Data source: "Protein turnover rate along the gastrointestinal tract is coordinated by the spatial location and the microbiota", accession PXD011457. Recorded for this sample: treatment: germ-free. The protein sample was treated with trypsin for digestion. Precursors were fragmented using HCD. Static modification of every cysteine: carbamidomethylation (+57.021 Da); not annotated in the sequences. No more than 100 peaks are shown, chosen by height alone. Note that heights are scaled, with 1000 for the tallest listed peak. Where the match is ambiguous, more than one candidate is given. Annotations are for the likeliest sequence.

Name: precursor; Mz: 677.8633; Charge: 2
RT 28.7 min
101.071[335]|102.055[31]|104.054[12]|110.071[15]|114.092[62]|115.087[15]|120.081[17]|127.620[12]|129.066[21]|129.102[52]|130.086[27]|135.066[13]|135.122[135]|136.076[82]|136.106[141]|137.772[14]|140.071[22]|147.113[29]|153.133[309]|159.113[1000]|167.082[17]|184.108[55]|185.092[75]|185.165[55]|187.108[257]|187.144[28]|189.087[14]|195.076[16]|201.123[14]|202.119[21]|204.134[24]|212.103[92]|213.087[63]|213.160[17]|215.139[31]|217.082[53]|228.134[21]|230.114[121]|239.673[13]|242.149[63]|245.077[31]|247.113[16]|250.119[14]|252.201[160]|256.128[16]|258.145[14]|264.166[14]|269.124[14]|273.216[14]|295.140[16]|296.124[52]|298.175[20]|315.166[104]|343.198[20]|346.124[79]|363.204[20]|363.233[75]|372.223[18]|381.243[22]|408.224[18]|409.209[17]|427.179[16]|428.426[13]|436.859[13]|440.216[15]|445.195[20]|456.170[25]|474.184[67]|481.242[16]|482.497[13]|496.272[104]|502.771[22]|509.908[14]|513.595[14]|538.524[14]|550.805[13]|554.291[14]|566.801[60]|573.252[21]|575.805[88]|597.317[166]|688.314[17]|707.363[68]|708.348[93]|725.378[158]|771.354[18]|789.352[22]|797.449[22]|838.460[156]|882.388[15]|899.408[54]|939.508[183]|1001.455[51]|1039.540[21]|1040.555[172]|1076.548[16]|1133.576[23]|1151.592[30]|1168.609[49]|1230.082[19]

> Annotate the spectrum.
immonium Q	101.071
immonium E	102.055
y1-H2O	135.122
y1-NH3	136.106
y1	153.133
a2	159.113
b2	187.108
int TL-CO	187.144
int TD-CO	189.087
int QT-CO	202.119
int QT-H2O	212.103
int TL	215.139
int TD	217.082
int VQ	228.134
int QT	230.114
int LQ	242.149
int DE	245.077
y2	252.201
b3	315.166
int TLQ	343.198
int TDE	346.124
y3-H2O	363.233
y3	381.243
int TDEV	445.195
int QTDE	474.184
y4	496.272
y10-H2O(2+)	575.805
y5	597.317
y6-H2O	707.363
y6-NH3	708.348
y6	725.378
y7	838.460
y8	939.508
y9	1040.555
y10-NH3	1151.592
y10	1168.609

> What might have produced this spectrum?
SVQTTLQTDEVK[Label:13C(6)] (0.99)

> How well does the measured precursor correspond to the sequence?
That is an error of +2.8 ppm, since the calculated m/z is 677.8614.

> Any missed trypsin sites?
There are none.

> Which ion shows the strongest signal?
m/z 159.113 corresponds to a2, i.e. the first 2 residues (SV), charge 1+, minus CO.

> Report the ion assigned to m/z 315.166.
Peak m/z 315.166 -> b3: the first 3 residues (SVQ), charge 1+.